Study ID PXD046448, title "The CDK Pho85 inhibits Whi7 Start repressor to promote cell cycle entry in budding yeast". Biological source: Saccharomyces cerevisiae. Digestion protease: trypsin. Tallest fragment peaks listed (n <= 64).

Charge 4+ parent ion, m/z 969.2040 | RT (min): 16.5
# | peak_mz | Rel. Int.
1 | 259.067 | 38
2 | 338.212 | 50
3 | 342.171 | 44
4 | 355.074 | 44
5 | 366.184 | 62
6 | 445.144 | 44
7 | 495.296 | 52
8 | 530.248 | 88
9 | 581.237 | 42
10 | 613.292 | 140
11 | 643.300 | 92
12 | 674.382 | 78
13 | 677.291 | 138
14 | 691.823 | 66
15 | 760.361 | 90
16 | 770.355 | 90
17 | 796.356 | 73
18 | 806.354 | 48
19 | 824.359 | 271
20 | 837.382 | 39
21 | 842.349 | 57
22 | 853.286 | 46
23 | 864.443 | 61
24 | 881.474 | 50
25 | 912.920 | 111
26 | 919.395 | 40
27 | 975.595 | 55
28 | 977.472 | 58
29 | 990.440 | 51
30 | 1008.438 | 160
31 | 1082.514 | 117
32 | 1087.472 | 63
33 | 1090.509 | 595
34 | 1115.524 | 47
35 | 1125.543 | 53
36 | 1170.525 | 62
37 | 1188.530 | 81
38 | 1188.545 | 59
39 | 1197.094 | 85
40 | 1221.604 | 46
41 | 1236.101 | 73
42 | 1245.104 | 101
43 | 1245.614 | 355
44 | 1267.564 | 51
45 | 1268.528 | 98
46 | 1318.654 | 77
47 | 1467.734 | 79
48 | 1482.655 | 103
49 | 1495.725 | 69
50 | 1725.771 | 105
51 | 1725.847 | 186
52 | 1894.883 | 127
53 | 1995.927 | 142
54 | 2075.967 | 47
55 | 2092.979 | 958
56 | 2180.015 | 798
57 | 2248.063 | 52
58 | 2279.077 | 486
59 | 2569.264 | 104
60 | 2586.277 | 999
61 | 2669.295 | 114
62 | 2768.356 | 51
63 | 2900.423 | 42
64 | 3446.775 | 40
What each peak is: 2586.277 [y23+], 2092.979 [y18+], 2180.015 [y19+], 1090.509 [y19++], 2279.077 [y20+], 1245.614 [y22++ M+1], 824.359 [b7+], 1008.438 [b9+], 1995.927 [y17+], 613.292 [b6-CH4SO+], 677.291 [b6+], 1894.883 [y16+], 2669.295 [y24-H3PO4+], 2569.264 [y23-NH3+], 1482.655 [y12+], 1245.104 [y22++], 643.300 [b12-H3PO4++], 760.361 [y20+++], 530.248 [b5+], 1188.530 [b11-H3PO4+], 1236.101 [y22-H2O++], 1495.725 [b14-H3PO4+], 691.823 [b13-H3PO4++], 1087.472 [b10-H2O+], 977.472 [y8-H2O+], 990.440 [b9-H2O+], 806.354 [y13++], 2075.967 [y18-NH3+]
First choice: SKNAEM[Oxidation]FPSPT[Phospho]PPLVSPTAVIEEENDDSVREFSR via the M+2 peak
Confidence: strong
Alternatives: none close
Chemical formula: C163H256N43O62PS | Theoretical neutral mass: 3870.7659 Da | Share of listed intensity explained: 73%